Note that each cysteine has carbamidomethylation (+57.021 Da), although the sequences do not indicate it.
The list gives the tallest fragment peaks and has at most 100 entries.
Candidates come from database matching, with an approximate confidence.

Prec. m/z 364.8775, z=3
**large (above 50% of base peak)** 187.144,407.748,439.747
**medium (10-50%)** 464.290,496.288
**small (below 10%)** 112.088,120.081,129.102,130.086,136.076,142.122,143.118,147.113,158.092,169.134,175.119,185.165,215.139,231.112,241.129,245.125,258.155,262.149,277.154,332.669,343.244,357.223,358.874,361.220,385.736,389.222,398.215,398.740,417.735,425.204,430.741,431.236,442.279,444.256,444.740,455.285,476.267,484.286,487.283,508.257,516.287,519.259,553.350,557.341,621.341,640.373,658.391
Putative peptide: TLTRIM(+15.99)VSR (confident)
Molecular formula: C45H85N15O14S
Theoretical neutral mass: 1091.6121 Da
Error: -1.3 ppm
Share of listed intensity explained: 80%
Cleavages seen: 8 of 8
Precursor neutral mass: 1091.611 Da
Stretches of unproven order: none
Annotated peaks: imm. R-NH3 at 112.088; y1-NH3 at 158.092; y1 at 175.119; a2 at 187.144; b2 at 215.139; y2-NH3 at 245.125; TR internal at 258.155; y2 at 262.149; y6-CH4SO²⁺ at 357.223; precursor-H2O³⁺ at 358.874; y3 at 361.220; y6²⁺ at 389.222; y7-CH4SO²⁺ at 407.748; y7-H2O²⁺ at 430.741; y7-NH3²⁺ at 431.236; y7²⁺ at 439.747; y4-CH4SO at 444.256; y8-CH4SO²⁺ at 464.290; y8-H2O²⁺ at 487.283; y8²⁺ at 496.288; y4 at 508.257; y5-CH4SO at 557.341; y5 at 621.341

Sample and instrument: The sample is from Homo sapiens. The peptides come from proteins digested with trypsin. Peptides were fragmented with HCD.